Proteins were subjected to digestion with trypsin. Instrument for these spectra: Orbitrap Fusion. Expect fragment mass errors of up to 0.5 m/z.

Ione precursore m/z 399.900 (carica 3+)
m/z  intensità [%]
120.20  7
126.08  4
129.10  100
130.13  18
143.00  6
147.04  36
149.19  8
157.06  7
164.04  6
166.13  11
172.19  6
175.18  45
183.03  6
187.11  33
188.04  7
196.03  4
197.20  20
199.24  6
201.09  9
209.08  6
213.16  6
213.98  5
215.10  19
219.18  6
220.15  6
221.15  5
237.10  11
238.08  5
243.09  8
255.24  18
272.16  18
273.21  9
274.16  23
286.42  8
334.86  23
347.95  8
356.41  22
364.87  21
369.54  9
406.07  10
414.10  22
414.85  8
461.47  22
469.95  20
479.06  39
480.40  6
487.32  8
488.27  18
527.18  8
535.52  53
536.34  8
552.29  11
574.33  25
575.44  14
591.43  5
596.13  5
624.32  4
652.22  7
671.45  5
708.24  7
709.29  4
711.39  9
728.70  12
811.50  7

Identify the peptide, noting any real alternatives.
KIEVHYRPR
Posterior probability: 99%

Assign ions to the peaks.
175.18 y1, 255.24 y2-NH3, 272.16 y2, 364.87 y5++, 479.06 y7++, 535.52 y8++, 591.43 y4

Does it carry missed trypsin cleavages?
1 (after K1).

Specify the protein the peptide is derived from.
Aldehyde dehydrogenase (MSMEG_0889, A0QQV4), residues 132 to 140.

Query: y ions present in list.
y1, y2, y4, y5, y7 and y8.

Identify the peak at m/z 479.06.
The peak at m/z 479.06 is assigned to y7++, which represents the last 7 residues (EVHYRPR), charge 2+.